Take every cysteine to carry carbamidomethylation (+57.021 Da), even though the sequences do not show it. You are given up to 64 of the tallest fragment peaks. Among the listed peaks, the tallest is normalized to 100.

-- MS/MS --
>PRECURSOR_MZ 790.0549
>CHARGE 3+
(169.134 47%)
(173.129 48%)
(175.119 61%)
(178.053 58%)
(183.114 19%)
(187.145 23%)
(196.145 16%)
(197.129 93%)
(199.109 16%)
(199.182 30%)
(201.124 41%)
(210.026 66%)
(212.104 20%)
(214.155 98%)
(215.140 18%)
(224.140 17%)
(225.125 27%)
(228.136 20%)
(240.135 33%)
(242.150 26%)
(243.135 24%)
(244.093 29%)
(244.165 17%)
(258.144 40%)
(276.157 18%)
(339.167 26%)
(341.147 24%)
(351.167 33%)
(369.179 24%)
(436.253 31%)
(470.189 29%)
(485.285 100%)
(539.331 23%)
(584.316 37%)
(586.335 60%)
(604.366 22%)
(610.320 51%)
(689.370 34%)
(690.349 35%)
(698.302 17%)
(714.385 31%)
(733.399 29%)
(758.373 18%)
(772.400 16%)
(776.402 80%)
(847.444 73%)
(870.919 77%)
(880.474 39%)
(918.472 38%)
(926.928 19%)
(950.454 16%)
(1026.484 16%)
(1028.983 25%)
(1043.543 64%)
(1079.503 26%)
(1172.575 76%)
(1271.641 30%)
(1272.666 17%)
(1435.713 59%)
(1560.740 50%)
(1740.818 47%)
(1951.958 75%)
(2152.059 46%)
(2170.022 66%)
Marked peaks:
276.16	y2 +EK
604.37	y5 +KTV
733.40	y6 +E
880.47	y7 +F
1043.54	y8 +Y
1172.58	y9 +E
1271.64	y10 +V
1740.82	y14
870.92	y14^2
242.15	b2 +QI
258.14	y2-18
926.93	y15-17^2
1026.48	y17-18^2
224.14	b2-18
225.13	b2-17
369.18	b4-17
610.32	b6-18
950.45	b9-18
1079.50	b10-18
214.16	a2
341.15	int(PEN)
470.19	int(EPEN)
698.30	int(PENEVE)
Potential peptides: {"QIGSIEPENEVEYFEKTVEK": "90%"}
Precursor mass error: -2.2 ppm | Matched intensity: 34% | Cleavages seen: 9 of 19 | Precursor neutral mass: 2367.143 Da | Residues the ladder does not order: Q1-I2, G3-E6, P7-E10, K16-V18, E19-K20

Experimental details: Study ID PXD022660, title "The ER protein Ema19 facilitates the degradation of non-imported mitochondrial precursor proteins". Species in the dataset: Chlamydomonas reinhardtii and Saccharomyces cerevisiae. Experimental condition: material: cell lysate; medium: full medium with 2% glucose; extract: GFP-Trap co-immunoprecipitation, on-bead tryptic digest. The peptides come from proteins digested with trypsin. Data acquired on Q Exactive HF. Note that fragments of known charge are reported as if singly charged.